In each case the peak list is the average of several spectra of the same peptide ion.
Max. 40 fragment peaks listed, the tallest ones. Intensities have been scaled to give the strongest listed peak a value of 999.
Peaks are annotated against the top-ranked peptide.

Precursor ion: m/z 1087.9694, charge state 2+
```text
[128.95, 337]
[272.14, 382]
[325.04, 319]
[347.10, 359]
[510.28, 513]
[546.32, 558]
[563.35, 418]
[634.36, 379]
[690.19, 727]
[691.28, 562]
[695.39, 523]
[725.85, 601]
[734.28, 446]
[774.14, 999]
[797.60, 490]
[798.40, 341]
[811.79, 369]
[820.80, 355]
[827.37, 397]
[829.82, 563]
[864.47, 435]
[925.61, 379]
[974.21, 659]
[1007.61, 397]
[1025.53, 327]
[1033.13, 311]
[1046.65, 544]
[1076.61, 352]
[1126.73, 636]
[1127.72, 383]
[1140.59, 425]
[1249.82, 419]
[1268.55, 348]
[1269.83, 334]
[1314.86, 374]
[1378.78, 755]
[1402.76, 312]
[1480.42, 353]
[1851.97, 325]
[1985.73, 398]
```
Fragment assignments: 510.28 y4+, 695.39 y6+ +NA, 1076.61 y9+ +AYF, 829.82 y14++, 1480.42 b13+, 128.95 y1-H2O+
Matches:
1. GSGEWHGSWDAYFNAPEHK, 0.90
Formula: C99H127N27O30; Calculated mass: 2173.9242 Da; Intensity explained: 15%; Bond coverage: 4 of 18; Residues the ladder does not order: G1-W5, H6-D10, A11-F13, N14-A15, P16-K19

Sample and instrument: The biological source of the sample is Escherichia coli. MS/MS fragmentation: HCD. Fragment masses are of low resolution, good to about 0.5 m/z.